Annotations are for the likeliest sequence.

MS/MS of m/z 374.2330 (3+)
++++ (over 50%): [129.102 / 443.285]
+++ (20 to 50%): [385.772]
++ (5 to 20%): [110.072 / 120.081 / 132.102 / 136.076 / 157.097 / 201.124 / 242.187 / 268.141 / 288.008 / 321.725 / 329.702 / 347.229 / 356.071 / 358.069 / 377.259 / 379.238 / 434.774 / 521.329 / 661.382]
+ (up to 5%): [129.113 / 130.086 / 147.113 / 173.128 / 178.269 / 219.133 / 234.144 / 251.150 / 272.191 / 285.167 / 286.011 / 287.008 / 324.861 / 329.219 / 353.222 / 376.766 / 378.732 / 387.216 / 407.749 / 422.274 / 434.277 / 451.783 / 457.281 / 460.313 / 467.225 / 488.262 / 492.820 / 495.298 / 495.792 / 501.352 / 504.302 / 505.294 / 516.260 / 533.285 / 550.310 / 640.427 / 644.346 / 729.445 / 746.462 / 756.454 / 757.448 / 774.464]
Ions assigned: y1+ = 132.10 | y2+ = 219.13 | y3+ = 347.23 | y4+ = 460.31 | b2+ = 285.17 | b4+ = 533.29 | b5+ = 661.38 | b6+ = 774.46 | b7++ = 451.78 | b8++ = 495.30 | y2-H2O+ = 201.12 | y3-H2O+ = 329.22 | y4-NH3+ = 443.29 | b2-NH3+ = 268.14 | b4-NH3+ = 516.26 | b5-NH3+ = 644.35 | b6-H2O+ = 756.45 | b6-H2O++ = 378.73 | imm F = 120.08 | imm R = 129.11
Proposed sequence: QRFTKLKSL
Probability correct: 0.99
Elemental formula: C51H89N15O13
Precursor mass error: +0.7 ppm
Explained intensity: 29%
Bonds covered: 6 of 8
From protein: PH domain leucine-rich repeat-containing protein phosphatase 1 (PHLPP1, O60346)
Position in protein: 688-696
Protein's organism: Homo sapiens
Observed mass: 1119.677 Da

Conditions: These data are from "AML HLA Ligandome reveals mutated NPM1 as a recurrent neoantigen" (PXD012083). The sample was prepared from Homo sapiens. Sample details: clinical group: acute myeloid leukemia; extract: HLA-bound peptides (immunoprecipitation). No protease digestion was performed before the peptides were measured. Peptide fragmentation: HCD.